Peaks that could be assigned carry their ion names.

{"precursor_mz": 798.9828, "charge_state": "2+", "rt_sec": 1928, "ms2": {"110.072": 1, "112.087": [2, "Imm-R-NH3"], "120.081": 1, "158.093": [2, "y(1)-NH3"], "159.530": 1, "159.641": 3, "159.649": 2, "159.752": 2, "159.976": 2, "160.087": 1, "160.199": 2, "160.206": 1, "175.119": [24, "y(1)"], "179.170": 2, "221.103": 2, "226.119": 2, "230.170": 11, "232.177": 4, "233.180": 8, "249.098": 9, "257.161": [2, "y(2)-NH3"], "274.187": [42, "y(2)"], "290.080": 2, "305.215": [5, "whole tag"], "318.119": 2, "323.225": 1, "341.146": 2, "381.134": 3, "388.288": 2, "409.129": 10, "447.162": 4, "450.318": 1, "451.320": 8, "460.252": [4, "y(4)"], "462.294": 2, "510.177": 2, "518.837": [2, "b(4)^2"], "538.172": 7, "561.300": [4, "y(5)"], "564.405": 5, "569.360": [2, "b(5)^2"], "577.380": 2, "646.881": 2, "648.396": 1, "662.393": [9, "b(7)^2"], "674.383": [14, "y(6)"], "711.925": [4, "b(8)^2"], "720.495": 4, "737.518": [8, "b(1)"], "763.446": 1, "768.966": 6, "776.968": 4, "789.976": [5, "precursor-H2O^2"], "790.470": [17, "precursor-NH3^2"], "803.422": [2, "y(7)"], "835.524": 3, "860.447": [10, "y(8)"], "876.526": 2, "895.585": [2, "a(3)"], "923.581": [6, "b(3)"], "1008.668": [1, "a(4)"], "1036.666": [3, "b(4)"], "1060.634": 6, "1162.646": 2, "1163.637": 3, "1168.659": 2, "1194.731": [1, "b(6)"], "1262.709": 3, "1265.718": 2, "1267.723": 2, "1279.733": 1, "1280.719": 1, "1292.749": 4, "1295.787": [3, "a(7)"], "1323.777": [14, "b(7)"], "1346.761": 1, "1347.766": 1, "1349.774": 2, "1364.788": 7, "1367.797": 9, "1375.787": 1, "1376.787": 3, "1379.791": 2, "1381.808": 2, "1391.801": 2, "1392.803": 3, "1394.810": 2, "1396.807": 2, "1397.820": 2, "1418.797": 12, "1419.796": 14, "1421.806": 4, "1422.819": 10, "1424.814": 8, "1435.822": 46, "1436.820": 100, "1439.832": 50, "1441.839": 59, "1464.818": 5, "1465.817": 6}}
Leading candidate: [TMTpro]-K[TMTpro]GEITGEVR (leaning, 75%); or [TMTpro]-K[TMTpro]GELTGEVR (doubtful, 25%)
Observed mass: 1595.951 Da

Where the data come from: The sample: organism: Homo sapiens; influenza A virus; strain: A549; material: cells; fraction: F14. The sample was digested using trypsin. Fragmentation by HCD.